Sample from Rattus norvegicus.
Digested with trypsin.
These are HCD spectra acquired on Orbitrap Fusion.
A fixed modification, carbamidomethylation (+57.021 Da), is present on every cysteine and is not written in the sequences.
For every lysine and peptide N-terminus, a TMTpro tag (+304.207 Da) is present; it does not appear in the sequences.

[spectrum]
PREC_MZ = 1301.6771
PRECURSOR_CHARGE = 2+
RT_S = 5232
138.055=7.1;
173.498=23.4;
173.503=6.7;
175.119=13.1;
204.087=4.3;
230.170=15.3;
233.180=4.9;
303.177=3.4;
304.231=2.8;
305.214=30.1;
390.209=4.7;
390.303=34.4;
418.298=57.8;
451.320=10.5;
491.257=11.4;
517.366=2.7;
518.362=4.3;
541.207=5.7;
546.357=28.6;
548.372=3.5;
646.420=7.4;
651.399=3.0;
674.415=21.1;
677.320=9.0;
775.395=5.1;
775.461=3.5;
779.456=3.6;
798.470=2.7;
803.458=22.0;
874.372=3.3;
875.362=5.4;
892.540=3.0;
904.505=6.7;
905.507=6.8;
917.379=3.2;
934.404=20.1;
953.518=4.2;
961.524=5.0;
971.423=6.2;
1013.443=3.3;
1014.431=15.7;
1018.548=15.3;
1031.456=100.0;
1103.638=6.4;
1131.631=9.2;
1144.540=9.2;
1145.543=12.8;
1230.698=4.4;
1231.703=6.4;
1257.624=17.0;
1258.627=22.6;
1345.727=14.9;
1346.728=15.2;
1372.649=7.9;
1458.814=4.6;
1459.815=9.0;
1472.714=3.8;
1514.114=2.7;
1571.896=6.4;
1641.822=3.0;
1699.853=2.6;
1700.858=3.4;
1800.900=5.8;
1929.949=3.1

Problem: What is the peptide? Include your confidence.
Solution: IQQETGGLVDILPPCGETSQR
Assignment confidence: 99%
Could also be: none

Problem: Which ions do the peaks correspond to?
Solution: y1 at 175.12 | y2 at 303.18 | y3 at 390.21 | y4 at 491.26 | y6 at 677.32 | y8 at 934.40 | y9 at 1031.46 | y10 at 1144.54 | y11 at 1257.62 | y12 at 1372.65 | y15 at 1641.82 | b1 at 418.30 | b2 at 546.36 | b3 at 674.42 | b4 at 803.46 | b5 at 904.51 | b6 at 961.52 | b7 at 1018.55 | b8 at 1131.63 | b9 at 1230.70 | b10 at 1345.73 | b11 at 1458.81 | b12 at 1571.90 | y8-NH3 at 917.38 | y9-H2O at 1013.44 | y9-NH3 at 1014.43 | a1 at 390.30 | a2 at 518.36 | a3 at 646.42 | a4 at 775.46 | a8 at 1103.64 | internal PPCGE at 541.21 | whole tag at 305.21 | b5 13C at 905.51 | y10 13C at 1145.54 | b9 13C at 1231.70 | y11 13C at 1258.63 | b10 13C at 1346.73

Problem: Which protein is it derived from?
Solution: Rho guanine nucleotide exchange factor 11 (Arhgef11, F1LQS9), residues 258 to 278.

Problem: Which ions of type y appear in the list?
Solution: y1, y2, y3, y4, y6, y8, y9, y10, y11, y12 and y15.